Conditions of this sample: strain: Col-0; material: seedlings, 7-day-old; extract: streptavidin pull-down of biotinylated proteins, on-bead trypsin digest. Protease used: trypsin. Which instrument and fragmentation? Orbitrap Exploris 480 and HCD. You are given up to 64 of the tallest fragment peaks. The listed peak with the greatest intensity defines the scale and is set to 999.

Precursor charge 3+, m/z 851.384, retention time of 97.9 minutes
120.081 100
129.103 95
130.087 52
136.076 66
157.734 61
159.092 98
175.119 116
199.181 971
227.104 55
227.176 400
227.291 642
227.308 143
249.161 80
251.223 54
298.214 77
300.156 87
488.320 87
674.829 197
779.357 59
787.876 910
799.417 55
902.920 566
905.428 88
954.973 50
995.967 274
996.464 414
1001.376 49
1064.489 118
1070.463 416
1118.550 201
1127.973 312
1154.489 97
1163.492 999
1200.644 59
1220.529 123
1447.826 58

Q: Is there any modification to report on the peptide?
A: The answer is yes: methylthio (MMTS) blocking on C5 and methylthio (MMTS) blocking on C15.

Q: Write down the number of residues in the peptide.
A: Number of residues: 21.

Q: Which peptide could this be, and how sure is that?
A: LIADC(mmts)WTEPEQRPSC(mmts)NEILSR
Confidence: firm
Not ruled out: none in contention

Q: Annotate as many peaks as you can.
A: 175.12 [y1], 488.32 [y4], 1064.49 [y9], 674.83 [y11++], 787.88 [y13++], 902.92 [y15++], 995.97 [y16++], 1070.46 [y17++], 1127.97 [y18++], 1163.49 [y19++], 227.18 [b2], 298.21 [b3], 779.36 [y13-NH3++], 1154.49 [y19-H2O++], 199.18 [a2], 227.10 [int EP], 300.16 [int IAD], 159.09 [imm W], 996.46 [y16++ isotope]

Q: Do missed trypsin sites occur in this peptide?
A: It has none.

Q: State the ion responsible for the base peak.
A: The signal at m/z 1163.492 corresponds to y19++, namely the last 19 residues (ADCWTEPEQRPSCNEILSR), charge 2+.

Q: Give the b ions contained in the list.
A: b2 and b3.

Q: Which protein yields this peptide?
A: Uncharacterized protein F14P22.230 (F14P22.230, Q9M2F3), residues 787 to 807; the same sequence is also encoded elsewhere (other genes: 2).